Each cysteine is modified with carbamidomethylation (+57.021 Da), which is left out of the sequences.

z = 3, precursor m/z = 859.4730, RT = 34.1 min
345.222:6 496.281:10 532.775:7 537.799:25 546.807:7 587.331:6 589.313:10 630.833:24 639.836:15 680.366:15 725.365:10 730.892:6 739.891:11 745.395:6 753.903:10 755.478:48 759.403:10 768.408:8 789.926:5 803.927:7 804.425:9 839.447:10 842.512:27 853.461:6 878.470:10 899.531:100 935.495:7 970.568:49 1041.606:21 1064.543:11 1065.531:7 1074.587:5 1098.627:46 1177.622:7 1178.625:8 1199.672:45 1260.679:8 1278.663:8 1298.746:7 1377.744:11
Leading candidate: GEPEGRVPLELTVTGAAGSPLTVLGR [99%]
Mods: none
Formula: C112H190N32O37
Calculated mass: 2575.3970 Da
Mass error: +0.1 ppm
Explained intensity: 85%
Cleavages seen: 13 of 25
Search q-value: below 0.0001
Organism: Myxococcus xanthus
Observed mass: 2575.397 Da
Peak identities:
345.222 6 y3
496.281 10 unknown
532.775 7 b10++
537.799 25 unknown
546.807 7 unknown
587.331 6 unknown
589.313 10 b11++
630.833 24 b12-H2O++
639.836 15 b12++
680.366 15 b13-H2O++
725.365 10 b7
730.892 6 b14-H2O++
739.891 11 b14++
745.395 6 unknown
753.903 10 unknown
755.478 48 y7
759.403 10 b15-H2O++
768.408 8 b15++
789.926 5 unknown
803.927 7 b16++
804.425 9 b16++ isotope
839.447 10 b17++
842.512 27 y8
853.461 6 p-H2O+++
878.470 10 unknown
899.531 100 y9
935.495 7 b9
970.568 49 y10
1041.606 21 y11
1064.543 11 b10
1065.531 7 unknown
1074.587 5 unknown
1098.627 46 y12
1177.622 7 b11
1178.625 8 b11 isotope
1199.672 45 y13
1260.679 8 unknown
1278.663 8 b12
1298.746 7 y14
1377.744 11 b13

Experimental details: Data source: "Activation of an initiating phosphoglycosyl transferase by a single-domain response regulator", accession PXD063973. The sample derives from Myxococcus xanthus DK 1622. The sample: strain: DK1622 background; material: cells. Digestion: trypsin. Fragmentation was carried out by HCD, with Orbitrap Exploris 480 as the instrument.